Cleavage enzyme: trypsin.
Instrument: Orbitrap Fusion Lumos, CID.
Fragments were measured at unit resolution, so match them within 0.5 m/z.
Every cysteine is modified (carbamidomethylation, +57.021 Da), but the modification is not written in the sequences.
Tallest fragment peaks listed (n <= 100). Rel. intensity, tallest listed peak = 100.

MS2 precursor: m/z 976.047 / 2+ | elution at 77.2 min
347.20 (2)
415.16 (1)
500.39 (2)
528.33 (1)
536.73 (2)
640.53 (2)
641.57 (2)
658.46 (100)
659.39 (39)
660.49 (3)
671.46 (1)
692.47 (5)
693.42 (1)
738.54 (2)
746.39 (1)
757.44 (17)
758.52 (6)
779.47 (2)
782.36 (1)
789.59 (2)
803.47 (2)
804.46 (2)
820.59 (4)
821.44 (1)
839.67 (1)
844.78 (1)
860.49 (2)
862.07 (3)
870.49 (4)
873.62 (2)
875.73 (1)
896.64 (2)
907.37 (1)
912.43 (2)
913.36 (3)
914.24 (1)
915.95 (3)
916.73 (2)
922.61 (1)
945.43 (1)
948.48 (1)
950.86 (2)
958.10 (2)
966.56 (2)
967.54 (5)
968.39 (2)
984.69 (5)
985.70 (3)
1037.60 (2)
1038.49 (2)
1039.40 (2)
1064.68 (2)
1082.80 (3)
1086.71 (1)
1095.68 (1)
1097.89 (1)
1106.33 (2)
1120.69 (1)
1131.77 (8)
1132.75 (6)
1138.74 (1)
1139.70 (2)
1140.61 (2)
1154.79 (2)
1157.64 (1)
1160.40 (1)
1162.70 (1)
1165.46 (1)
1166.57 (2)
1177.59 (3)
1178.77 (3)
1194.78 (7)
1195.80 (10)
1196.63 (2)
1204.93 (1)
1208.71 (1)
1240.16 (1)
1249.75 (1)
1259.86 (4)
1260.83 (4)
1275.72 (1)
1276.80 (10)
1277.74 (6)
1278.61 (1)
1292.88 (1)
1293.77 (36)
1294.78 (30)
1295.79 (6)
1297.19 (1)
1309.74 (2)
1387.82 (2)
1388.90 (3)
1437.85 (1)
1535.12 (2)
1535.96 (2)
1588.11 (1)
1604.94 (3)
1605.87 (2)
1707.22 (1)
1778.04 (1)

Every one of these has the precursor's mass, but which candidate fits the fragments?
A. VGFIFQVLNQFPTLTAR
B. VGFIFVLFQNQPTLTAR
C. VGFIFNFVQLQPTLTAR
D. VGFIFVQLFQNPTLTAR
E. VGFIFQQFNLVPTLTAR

E
Matched b and y ions per candidate: 9 for A, 7 for B, 7 for C, 7 for D and 15 for E.

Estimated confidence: secure
What each peak is:
347.20: y3+
641.57: y6-NH3+
658.46: y6+
659.39: y6+ iso1
692.47: b6+
693.42: b6+ iso1
757.44: y7+
758.52: y7+ iso1
820.59: b7+
821.44: b7+ iso1
870.49: y8+
984.69: y9+
985.70: y9+ iso1
1064.68: b9-NH3+
1131.77: y10+
1132.75: y10+ iso1
1177.59: b10-NH3+
1194.78: b10+
1259.86: y11+
1276.80: b11-NH3+
1277.74: b11-NH3+ iso1
1293.77: b11+
1294.78: b11+ iso1
1387.82: y12+
1604.94: b14+
1605.87: b14+ iso1